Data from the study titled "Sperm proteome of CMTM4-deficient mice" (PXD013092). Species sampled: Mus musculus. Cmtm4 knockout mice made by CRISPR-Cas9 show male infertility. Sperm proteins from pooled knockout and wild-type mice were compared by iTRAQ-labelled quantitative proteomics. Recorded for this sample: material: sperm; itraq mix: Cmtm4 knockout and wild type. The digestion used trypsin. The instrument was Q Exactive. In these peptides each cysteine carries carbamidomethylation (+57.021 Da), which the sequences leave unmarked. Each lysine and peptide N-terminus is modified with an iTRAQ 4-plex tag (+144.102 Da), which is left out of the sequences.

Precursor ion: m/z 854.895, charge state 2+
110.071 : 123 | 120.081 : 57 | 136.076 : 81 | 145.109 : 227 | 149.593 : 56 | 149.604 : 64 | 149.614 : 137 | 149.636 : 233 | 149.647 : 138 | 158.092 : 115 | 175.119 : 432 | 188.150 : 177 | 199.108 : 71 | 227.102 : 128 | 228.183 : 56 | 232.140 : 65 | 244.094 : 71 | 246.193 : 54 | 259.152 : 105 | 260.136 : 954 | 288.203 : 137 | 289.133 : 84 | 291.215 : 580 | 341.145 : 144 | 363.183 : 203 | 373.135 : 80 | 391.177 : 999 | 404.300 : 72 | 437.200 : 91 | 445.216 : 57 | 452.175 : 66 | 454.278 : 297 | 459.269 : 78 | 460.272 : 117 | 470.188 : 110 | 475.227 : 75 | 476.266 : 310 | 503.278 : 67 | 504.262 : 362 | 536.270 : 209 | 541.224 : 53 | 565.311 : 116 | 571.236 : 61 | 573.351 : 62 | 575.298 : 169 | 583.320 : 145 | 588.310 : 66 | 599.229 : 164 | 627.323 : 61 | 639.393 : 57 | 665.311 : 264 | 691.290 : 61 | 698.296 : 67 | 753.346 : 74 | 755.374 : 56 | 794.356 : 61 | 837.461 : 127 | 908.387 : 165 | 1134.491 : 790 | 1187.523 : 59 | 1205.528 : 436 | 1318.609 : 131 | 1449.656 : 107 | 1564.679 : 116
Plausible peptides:
  DMIAPENEEVMMR (high)
Modified residues: only the fixed ones | Molecular formula: C67[13C]3H117N18[15N]O24S3 | Intensity explained: 63% | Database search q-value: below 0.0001
Fragment ions:
cleaved tag: 145.109
y(1)-NH3+: 158.092
y(1)+: 175.119
internal-PE-CO: 199.108
internal-PE: 227.102
a(1)+: 232.140
internal-EN: 244.094
b(1)+: 260.136
y(2)-NH3+: 289.133
internal-PEN: 341.145
a(2)+: 363.183
internal-ENE: 373.135
b(2)+: 391.177
y(3)+: 437.200
internal-PENE: 470.188
a(3)+: 476.266
b(3)+: 504.262
y(4)+: 536.270
b(4)+: 575.298
internal-PENEE: 599.229
y(5)+: 665.311
internal-PENEEV: 698.296
y(6)+: 794.356
y(9)+: 1134.491
y(10)-H2O+: 1187.523
y(10)+: 1205.528
y(11)+: 1318.609
y(12)+: 1449.656